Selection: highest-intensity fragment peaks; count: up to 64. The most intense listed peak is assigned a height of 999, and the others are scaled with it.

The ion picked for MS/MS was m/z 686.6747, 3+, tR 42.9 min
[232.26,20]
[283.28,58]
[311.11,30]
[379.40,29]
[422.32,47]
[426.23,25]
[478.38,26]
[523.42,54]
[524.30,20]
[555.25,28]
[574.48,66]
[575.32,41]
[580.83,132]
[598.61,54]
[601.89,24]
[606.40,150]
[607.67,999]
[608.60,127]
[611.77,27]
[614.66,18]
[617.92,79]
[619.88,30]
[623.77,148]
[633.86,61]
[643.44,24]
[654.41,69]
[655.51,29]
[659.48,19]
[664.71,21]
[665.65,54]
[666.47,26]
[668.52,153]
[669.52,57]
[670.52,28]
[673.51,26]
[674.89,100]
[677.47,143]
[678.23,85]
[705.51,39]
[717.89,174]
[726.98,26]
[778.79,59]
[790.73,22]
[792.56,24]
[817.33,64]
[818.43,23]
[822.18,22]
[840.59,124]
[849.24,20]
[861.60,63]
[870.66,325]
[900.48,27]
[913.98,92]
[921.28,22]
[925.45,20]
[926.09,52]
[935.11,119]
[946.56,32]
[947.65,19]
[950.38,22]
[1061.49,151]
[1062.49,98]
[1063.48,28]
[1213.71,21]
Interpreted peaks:
- y2, 232.26
- y3, 379.40
- y4, 478.38
- y16^3+, 580.83
- y11^2+, 601.89
- y5, 606.40
- y17^3+, 623.77
- b11^2+, 633.86
- b12-H2O^2+, 668.52
- b12^2+, 677.47
- y6, 705.51
- b13-H2O^2+, 717.89
- b13^2+, 726.98
- y7, 792.56
- y15^2+, 822.18
- b15^2+, 840.59
- y16^2+, 870.66
- b16^2+, 913.98
- y17^2+, 935.11
Assignment: (ac)-M(ox)EPSPQKGPQQSVQVFGR (99%)
Mods: acetylation on the N-terminus and oxidation on M1; Calculated mass: 2057.0000 Da; Backbone bonds with an ion: 10 of 17; Neutral mass: 2057.002 Da

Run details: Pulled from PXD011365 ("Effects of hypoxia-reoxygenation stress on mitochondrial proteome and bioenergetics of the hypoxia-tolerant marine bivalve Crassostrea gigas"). The biological material was derived from Magallana gigas. Enzyme used for proteolysis: trypsin. Fragmented by CID. Fragment tolerance: 0.5 m/z.